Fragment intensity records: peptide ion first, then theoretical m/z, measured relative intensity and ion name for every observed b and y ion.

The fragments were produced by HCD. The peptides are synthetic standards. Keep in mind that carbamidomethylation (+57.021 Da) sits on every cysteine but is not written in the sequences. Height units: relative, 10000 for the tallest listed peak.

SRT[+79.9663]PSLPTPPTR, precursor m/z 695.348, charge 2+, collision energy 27
1) (175.119 | 800) (y1)
2) (244.140 | 500) (b2)
3) (425.154 | 8198) (b3)
4) (470.272 | 1400) (y4)
5) (509.242 | 200) (b9 2+)
6) (609.239 | 300) (b5)
7) (668.373 | 2400) (y6)
8) (722.323 | 900) (b6)
9) (781.457 | 900) (y7)
10) (920.424 | 700) (b8)
11) (965.541 | 10000) (y9)
12) (1017.477 | 100) (b9)

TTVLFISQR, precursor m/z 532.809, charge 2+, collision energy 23
1) (175.119 | 300) (y1)
2) (203.103 | 2900) (b2)
3) (302.171 | 2700) (b3)
4) (303.178 | 600) (y2)
5) (325.685 | 300) (y5 2+)
6) (382.227 | 300) (y6 2+)
7) (390.210 | 2500) (y3)
8) (415.255 | 1899) (b4)
9) (431.761 | 1100) (y7 2+)
10) (482.285 | 300) (y8 2+)
11) (503.294 | 4099) (y4)
12) (562.324 | 800) (b5)
13) (650.362 | 10000) (y5)
14) (675.408 | 400) (b6)
15) (762.440 | 200) (b7)
16) (763.446 | 8101) (y6)
17) (862.515 | 5298) (y7)
18) (963.562 | 200) (y8)

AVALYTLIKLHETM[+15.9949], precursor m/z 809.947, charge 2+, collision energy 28
1) (166.053 | 1500) (y1)
2) (171.113 | 2700) (b2)
3) (242.150 | 10000) (b3)
4) (267.101 | 2900) (y2)
5) (355.234 | 4600) (b4)
6) (396.144 | 800) (y3)
7) (500.778 | 200) (y8 2+)
8) (518.297 | 1400) (b5)
9) (533.202 | 2800) (y4)
10) (551.302 | 300) (y9 2+)
11) (612.379 | 500) (b11 2+)
12) (619.345 | 1200) (b6)
13) (632.834 | 2400) (y10 2+)
14) (646.286 | 2100) (y5)
15) (676.900 | 1300) (b12 2+)
16) (689.376 | 2400) (y11 2+)
17) (724.895 | 4700) (y12 2+)
18) (727.424 | 1700) (b13 2+)
19) (732.429 | 1200) (b7)
20) (774.381 | 4299) (y6)
21) (845.513 | 800) (b8)
22) (887.466 | 4299) (y7)
23) (973.608 | 100) (b9)
24) (1000.550 | 2700) (y8)
25) (1086.692 | 1100) (b10)
26) (1101.597 | 5601) (y9)
27) (1223.751 | 800) (b11)
28) (1264.661 | 4299) (y10)
29) (1352.794 | 900) (b12)
30) (1377.745 | 600) (y11)
31) (1448.782 | 600) (y12)

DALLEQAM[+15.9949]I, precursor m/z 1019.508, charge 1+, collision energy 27
1) (187.071 | 1000) (b2)
2) (279.137 | 3301) (y2)
3) (300.155 | 10000) (b3)
4) (350.174 | 3201) (y3)
5) (413.239 | 5298) (b4)
6) (478.233 | 3501) (y4)
7) (542.282 | 4800) (b5)
8) (607.276 | 1400) (y5)
9) (670.341 | 3301) (b6)
10) (720.360 | 1700) (y6)
11) (741.378 | 8701) (b7)
12) (833.444 | 600) (y7)
13) (888.413 | 2300) (b8)

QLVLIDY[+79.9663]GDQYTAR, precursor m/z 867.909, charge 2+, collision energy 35
1) (175.119 | 5098) (y1)
2) (242.150 | 8999) (b2)
3) (341.218 | 7998) (b3)
4) (347.204 | 1200) (y3)
5) (454.302 | 1000) (b4)
6) (510.267 | 1100) (y4)
7) (638.326 | 10000) (y5)
8) (810.374 | 3000) (y7)
9) (1053.404 | 5601) (y8)
10) (1168.431 | 9199) (y9)
11) (1281.515 | 5698) (y10)
12) (1394.599 | 3601) (y11)
13) (1493.667 | 1700) (y12)

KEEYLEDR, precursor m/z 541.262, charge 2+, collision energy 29
1) (175.119 | 2400) (y1)
2) (258.145 | 800) (b2)
3) (290.146 | 2200) (y2)
4) (387.187 | 1000) (b3)
5) (419.188 | 1200) (y3)
6) (532.273 | 3301) (y4)
7) (663.335 | 300) (b5)
8) (695.336 | 2800) (y5)
9) (792.377 | 400) (b6)
10) (824.378 | 7900) (y6)
11) (907.404 | 500) (b7)
12) (953.421 | 10000) (y7)

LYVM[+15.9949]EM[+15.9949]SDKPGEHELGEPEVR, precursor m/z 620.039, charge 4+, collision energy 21
1) (274.187 | 345) (y2)
2) (277.155 | 2413) (b2)
3) (500.283 | 345) (y4)
4) (560.241 | 345) (b14 3+)
5) (597.936 | 345) (b15 3+)
6) (686.347 | 690) (y6)
7) (701.310 | 2069) (y18 3+)
8) (734.333 | 10000) (y19 3+)
9) (735.322 | 3794) (b19 3+)
10) (788.688 | 2069) (y20 3+)

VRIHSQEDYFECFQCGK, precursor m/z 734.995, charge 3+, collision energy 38
1) (147.113 | 2917) (y1)
2) (204.134 | 2396) (y2)
3) (253.664 | 1354) (b4 2+)
4) (256.177 | 1875) (b2)
5) (297.180 | 1042) (b5 2+)
6) (361.209 | 1979) (b6 2+)
7) (364.165 | 6875) (y3)
8) (369.261 | 833) (b3)
9) (425.730 | 1666) (b7 2+)
10) (483.244 | 10000) (b8 2+)
11) (492.223 | 1562) (y4)
12) (506.320 | 3855) (b4)
13) (564.775 | 1146) (b9 2+)
14) (593.352 | 1979) (b5)
15) (639.292 | 1771) (y5)
16) (721.410 | 1146) (b6)
17) (799.323 | 2188) (y6)
18) (850.453 | 521) (b7)
19) (928.365 | 1459) (y7)
20) (965.480 | 6772) (b8)
21) (1075.434 | 833) (y8)
22) (1128.543 | 1042) (b9)

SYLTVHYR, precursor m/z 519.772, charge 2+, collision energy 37
1) (175.119 | 2700) (y1)
2) (251.103 | 5898) (b2)
3) (287.658 | 700) (y4 2+)
4) (338.182 | 4700) (y2)
5) (364.187 | 600) (b3)
6) (394.724 | 700) (y6 2+)
7) (465.234 | 300) (b4)
8) (475.241 | 4800) (y3)
9) (574.310 | 4199) (y4)
10) (675.357 | 10000) (y5)
11) (788.441 | 7002) (y6)
12) (951.505 | 200) (y7)

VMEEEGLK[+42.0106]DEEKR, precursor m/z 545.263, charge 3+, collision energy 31
1) (175.119 | 900) (y1)
2) (231.116 | 1700) (b2)
3) (303.214 | 800) (y2)
4) (423.719 | 600) (y6 2+)
5) (432.257 | 500) (y3)
6) (508.772 | 2300) (y8 2+)
7) (561.299 | 1600) (y4)
8) (573.293 | 2400) (y9 2+)
9) (637.815 | 2700) (y10 2+)
10) (676.326 | 2200) (y5)
11) (702.336 | 10000) (y11 2+)
12) (767.856 | 5898) (y12 2+)
13) (846.432 | 3501) (y6)
14) (959.516 | 500) (y7)
15) (1016.537 | 2400) (y8)
16) (1145.580 | 700) (y9)

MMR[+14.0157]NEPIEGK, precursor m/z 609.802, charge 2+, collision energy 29
1) (147.113 | 1500) (y1)
2) (204.134 | 7500) (y2)
3) (333.177 | 3101) (y3)
4) (338.649 | 300) (b5 2+)
5) (387.175 | 2900) (b6 2+)
6) (443.717 | 300) (b7 2+)
7) (508.239 | 300) (b8 2+)
8) (536.749 | 200) (b9 2+)
9) (543.314 | 2100) (y5)
10) (547.248 | 500) (b4)
11) (676.291 | 4700) (b5)
12) (773.343 | 600) (b6)
13) (786.399 | 300) (y7)
14) (886.427 | 6699) (b7)
15) (1015.470 | 10000) (b8)
16) (1072.491 | 2800) (b9)

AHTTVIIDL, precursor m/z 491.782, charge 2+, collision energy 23
1) (132.102 | 3501) (y1)
2) (209.103 | 300) (b2)
3) (247.129 | 8999) (y2)
4) (310.151 | 300) (b3)
5) (312.179 | 300) (b6 2+)
6) (360.213 | 1100) (y3)
7) (368.721 | 500) (b7 2+)
8) (411.199 | 300) (b4)
9) (426.235 | 400) (b8 2+)
10) (473.297 | 200) (y4)
11) (510.267 | 3601) (b5)
12) (623.351 | 10000) (b6)
13) (736.435 | 5898) (b7)
14) (851.462 | 5200) (b8)